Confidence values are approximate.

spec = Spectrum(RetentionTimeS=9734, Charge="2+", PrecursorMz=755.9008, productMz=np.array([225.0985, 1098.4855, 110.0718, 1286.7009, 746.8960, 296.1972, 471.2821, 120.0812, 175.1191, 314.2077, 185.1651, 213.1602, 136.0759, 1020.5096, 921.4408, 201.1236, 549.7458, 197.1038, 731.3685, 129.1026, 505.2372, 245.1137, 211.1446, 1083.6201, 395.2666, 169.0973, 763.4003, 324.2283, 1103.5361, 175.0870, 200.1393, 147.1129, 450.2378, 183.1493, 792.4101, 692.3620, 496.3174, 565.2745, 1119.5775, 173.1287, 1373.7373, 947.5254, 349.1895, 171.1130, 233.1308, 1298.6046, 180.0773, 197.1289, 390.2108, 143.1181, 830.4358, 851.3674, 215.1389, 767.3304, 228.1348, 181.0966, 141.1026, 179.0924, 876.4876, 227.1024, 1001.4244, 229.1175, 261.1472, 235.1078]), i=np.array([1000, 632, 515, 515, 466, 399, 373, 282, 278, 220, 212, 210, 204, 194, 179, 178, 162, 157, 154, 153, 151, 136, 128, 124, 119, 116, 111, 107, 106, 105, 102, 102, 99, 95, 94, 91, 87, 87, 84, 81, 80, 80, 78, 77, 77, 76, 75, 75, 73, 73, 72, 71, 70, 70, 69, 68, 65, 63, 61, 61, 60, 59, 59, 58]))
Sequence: HSPELAIALETW[Oxidation]K (confidence 90%)
Mods: oxidation on W12
Molecular formula: C69H107N17O21
Monoisotopic mass: 1509.7827 Da
Error: +2.8 ppm
Intensity explained: 34%
Bonds covered: 9 of 12
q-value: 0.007
Order not shown by the fragments: P3-L5, L9-E10
Peak assignments: b2+ = 225.0985; immonium H = 110.0718; y11+ = 1286.7009; precursor-H2O++ = 746.8960; a2+ = 197.1038; y1-H2O+ = 129.1026; y6+ = 763.4003; y1+ = 147.1129; y3+ = 450.2378; y5+ = 692.3620; y12+ = 1373.7373; y8+ = 947.5254; y2+ = 349.1895; y7+ = 876.4876

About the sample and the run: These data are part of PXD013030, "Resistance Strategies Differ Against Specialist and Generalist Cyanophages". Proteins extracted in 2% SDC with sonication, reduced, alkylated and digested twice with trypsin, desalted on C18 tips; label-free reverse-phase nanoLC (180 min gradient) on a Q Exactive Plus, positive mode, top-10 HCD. Recorded for this sample: organism: Synechococcus; treatment: cyanophage infection. Proteins were subjected to digestion with trypsin. The method of fragmentation was HCD.